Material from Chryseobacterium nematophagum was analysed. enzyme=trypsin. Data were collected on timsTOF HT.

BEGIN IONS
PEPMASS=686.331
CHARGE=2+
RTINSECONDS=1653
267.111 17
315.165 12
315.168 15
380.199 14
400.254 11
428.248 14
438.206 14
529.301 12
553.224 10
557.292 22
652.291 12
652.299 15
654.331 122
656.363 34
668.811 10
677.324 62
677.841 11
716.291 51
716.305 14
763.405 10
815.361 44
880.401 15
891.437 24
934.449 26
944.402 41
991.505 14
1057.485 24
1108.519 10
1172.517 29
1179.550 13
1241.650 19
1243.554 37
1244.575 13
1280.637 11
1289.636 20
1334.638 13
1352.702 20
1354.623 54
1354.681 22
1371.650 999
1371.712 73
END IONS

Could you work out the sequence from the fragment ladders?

Precursor m/z = 686.331, charge = 2+, neutral mass = 1370.647 Da.

y series, read from the C-terminus, starting from water plus a proton (19.018):
y? 438.206: +419.188 = a gap, not read here
y? 553.224: +115.018 = D
y? 716.291: +163.067 = Y
y? 815.361: +99.070 = V
y? 944.402: +129.041 = E
y? 1057.485: +113.083 = L/I
y? 1172.517: +115.032 = D
y? 1243.554: +71.037 = A
Spacing between the final y ion and MH+: 128.10 = K

b ions: N-terminus first, starting mass one proton (1.007):
b? 315.168: +314.161 = a gap that fits K + W (order open)
b? 428.248: +113.080 = L/I
b? 557.292: +129.044 = E
b? 656.363: +99.071 = V
b? 934.449: +278.086 = a gap that fits D + Y, or M + M(+15.99) (order open)
From the last b ion up to MH+ less water: 419.20 = a gap, not read here

So far the sequence reads KADLEVYD<gap 419.188>, with masses in place of the unread parts. Any L could be I.

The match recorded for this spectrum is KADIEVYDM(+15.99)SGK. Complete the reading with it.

The gap of 419.188 is M(+15.99)SGK, calculated 419.184.
Its calculated mass is 1370.639 Da, and the precursor gives 1370.647.

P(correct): 0.99
Peak assignments: 438.206 is y4, 553.224 is y5, 716.291 is y6, 815.361 is y7, 944.402 is y8, 1057.485 is y9, 1172.517 is y10, 1243.554 is y11, 315.168 is b3, 428.248 is b4, 557.292 is b5, 656.363 is b6, 934.449 is b8, 652.291 is y6-64, 880.401 is y8-64, 1108.519 is y10-64, 1179.550 is y11-64, 400.254 is a4, 529.301 is a5, 654.331 is precursor-64^2, 677.324 is precursor-18^2, 1371.650 is precursor